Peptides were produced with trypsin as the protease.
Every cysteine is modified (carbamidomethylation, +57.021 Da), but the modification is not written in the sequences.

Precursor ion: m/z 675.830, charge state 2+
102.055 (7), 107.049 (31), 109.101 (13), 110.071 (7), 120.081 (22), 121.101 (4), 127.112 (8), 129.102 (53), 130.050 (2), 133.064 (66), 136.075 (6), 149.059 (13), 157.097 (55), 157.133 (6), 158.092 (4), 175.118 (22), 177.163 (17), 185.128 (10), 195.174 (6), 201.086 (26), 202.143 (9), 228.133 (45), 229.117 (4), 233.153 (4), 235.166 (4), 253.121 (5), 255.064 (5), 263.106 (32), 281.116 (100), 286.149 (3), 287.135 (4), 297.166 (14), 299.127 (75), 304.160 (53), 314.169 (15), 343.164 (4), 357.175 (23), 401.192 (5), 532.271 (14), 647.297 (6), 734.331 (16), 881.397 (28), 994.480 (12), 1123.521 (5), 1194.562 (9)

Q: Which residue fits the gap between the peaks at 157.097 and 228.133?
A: The spacing comes out at 71.036. That corresponds to alanine (A), residue mass 71.037.

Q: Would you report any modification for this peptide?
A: Yes. Modification entry: carbamylation on the N-terminus.

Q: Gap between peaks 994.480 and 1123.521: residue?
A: The peaks are 129.041 apart, matching glutamate (E) with residue mass 129.043.

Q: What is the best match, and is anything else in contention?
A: [+43.0058]-IAELFSDLDER, highly likely

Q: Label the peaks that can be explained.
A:
| m/z | ion |
|---|---|
| 175.118 | y1 |
| 304.160 | y2 |
| 532.271 | y4 |
| 647.297 | y5 |
| 734.331 | y6 |
| 881.397 | y7 |
| 994.480 | y8 |
| 1123.521 | y9 |
| 1194.562 | y10 |
| 157.097 | b1 |
| 228.133 | b2 |
| 357.175 | b3 |
| 158.092 | y1-17 |
| 286.149 | y2-18 |
| 287.135 | y2-17 |
| 129.102 | a1 |
| 201.086 | int AE |
| 229.117 | int DL |
| 314.169 | int AEL |
| 102.055 | immonium E |
| 120.081 | immonium F |

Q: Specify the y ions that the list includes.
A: y1, y2, y4, y5, y6, y7, y8, y9 and y10.